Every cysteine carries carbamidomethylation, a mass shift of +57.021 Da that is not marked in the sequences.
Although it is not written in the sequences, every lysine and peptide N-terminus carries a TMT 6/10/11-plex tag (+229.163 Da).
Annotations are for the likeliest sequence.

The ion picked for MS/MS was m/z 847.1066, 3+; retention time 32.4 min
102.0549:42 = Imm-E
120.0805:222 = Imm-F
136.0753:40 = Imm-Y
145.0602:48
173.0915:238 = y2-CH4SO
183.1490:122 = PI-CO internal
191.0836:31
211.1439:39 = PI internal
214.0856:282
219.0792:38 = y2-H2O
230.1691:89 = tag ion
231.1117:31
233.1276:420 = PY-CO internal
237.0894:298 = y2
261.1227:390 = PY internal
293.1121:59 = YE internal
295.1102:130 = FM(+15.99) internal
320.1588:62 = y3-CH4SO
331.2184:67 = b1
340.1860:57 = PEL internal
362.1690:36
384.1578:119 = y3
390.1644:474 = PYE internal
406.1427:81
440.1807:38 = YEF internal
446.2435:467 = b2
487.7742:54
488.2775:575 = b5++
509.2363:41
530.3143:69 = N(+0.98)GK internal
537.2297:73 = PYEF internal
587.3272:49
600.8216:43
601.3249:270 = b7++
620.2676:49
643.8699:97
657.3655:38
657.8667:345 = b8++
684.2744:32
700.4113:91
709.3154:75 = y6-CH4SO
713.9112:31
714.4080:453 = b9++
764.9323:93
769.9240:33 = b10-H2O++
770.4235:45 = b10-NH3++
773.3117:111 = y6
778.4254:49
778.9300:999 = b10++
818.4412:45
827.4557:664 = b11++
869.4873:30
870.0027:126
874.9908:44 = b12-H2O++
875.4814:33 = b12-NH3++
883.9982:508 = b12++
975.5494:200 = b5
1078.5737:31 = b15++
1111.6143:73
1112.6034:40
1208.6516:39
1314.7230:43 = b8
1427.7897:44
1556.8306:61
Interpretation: TN(+0.98)GKDPELLEPIPYEFM(+15.99)A, almost certain, 99%
PTMs: deamidation on N2 and oxidation on M17 | Formula: C110[13C]8H181N21[15N]2O36S | Cleavages seen: 11 of 17 | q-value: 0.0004 | Source protein: Large ribosomal subunit protein eL21 (RPL21, R4GIQ2) | Location: 143-160 | Observed mass: 2538.298 Da

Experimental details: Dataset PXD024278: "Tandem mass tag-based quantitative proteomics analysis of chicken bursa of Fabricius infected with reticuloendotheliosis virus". Source organism: Gallus gallus. Sample conditions: strain: specific-pathogen-free chicken; material: bursa of Fabricius; fraction: 5. Digestion of the proteins employed trypsin. Fragmentation: HCD; instrument: Q Exactive Plus.